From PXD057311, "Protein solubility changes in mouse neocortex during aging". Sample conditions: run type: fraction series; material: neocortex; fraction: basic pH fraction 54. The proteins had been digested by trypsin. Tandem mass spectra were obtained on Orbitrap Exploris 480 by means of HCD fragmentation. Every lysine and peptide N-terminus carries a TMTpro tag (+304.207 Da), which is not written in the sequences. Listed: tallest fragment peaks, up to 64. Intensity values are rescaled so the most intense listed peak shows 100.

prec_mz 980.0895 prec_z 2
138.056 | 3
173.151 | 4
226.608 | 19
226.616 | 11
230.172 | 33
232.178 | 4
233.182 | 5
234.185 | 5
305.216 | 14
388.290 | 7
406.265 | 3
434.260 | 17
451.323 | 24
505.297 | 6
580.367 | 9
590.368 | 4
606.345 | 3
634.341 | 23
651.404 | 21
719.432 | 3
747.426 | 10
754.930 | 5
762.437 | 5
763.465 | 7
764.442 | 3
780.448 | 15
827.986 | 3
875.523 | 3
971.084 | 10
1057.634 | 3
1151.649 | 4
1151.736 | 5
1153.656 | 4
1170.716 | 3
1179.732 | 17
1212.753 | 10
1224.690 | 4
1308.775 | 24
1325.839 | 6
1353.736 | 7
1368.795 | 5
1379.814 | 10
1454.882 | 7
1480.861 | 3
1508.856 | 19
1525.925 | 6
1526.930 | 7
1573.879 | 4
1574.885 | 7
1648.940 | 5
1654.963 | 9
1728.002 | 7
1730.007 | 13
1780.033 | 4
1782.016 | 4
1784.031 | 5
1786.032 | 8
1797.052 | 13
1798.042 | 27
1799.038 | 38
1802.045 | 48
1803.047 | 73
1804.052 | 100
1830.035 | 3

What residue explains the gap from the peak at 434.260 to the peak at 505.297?
Difference 71.037, in line with alanine (A) (residue mass 71.037).

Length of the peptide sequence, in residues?
The peptide is 9 residues long.

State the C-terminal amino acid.
K, lysine.

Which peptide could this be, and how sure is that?
EAELKEAEK, 99%

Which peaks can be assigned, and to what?
451.323 -> y1, 580.367 -> y2, 651.404 -> y3, 780.448 -> y4, 1212.753 -> y5, 1325.839 -> y6, 1454.882 -> y7, 1525.925 -> y8, 763.465 -> y8^2+, 434.260 -> b1, 505.297 -> b2, 634.341 -> b3, 747.426 -> b4, 1179.732 -> b5, 590.368 -> b5^2+, 1308.775 -> b6, 1379.814 -> b7, 1508.856 -> b8, 754.930 -> b8^2+, 762.437 -> y4-H2O, 719.432 -> y7-NH3^2+, 406.265 -> a1, 606.345 -> a3, 1151.736 -> a5, 1480.861 -> a8, 971.084 -> precursor-H2O^2+, 305.216 -> whole tag, 1526.930 -> y8 isotope

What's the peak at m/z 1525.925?
m/z 1525.925, ion y8, the last 8 residues (AELKEAEK), charge 1+.

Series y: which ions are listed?
y1, y2, y3, y4, y5, y6, y7 and y8.